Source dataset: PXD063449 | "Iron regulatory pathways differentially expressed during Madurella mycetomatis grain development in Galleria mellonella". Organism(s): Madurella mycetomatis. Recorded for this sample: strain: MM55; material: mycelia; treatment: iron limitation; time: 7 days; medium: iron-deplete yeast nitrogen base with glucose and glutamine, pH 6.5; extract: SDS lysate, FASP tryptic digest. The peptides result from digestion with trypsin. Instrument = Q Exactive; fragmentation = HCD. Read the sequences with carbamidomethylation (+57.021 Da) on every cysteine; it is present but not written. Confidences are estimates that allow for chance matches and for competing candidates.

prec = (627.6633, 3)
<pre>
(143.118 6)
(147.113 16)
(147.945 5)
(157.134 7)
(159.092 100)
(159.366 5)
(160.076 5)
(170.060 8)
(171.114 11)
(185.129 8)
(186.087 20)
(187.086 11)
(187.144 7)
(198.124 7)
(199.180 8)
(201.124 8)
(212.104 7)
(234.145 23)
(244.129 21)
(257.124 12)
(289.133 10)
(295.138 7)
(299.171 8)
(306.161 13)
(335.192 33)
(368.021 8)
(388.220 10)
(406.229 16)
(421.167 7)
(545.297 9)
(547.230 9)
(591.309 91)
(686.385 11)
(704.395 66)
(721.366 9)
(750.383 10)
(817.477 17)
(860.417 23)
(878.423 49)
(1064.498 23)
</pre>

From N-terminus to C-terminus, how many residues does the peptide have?
It has 17 residues.

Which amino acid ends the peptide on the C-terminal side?
Lysine (K).

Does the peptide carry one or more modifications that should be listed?
None to report.

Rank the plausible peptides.
KDTLSGFEWLLGQATSK [near certain]

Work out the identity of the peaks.
143.118 -> LG-CO internal, 147.113 -> y1, 159.092 -> y3-H2O++, 171.114 -> LG internal, 186.087 -> GQ internal, 201.124 -> LS internal, 234.145 -> y2, 244.129 -> b2, 257.124 -> GQA internal, 299.171 -> LGQ internal, 335.192 -> y3, 388.220 -> y4-H2O, 406.229 -> y4, 545.297 -> b5, 591.309 -> y6, 686.385 -> y7-H2O, 704.395 -> y7, 817.477 -> y8, 860.417 -> b8-H2O, 878.423 -> b8, 1064.498 -> b9

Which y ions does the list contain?
y1, y2, y3, y4, y6, y7 and y8.

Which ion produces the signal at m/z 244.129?
For m/z 244.129, the assignment is b2: the first 2 residues (KD), charge 1+.

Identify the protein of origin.
Carboxylesterase NlhH (MMYC01_208581, A0A175W1U8), residues 348 to 364.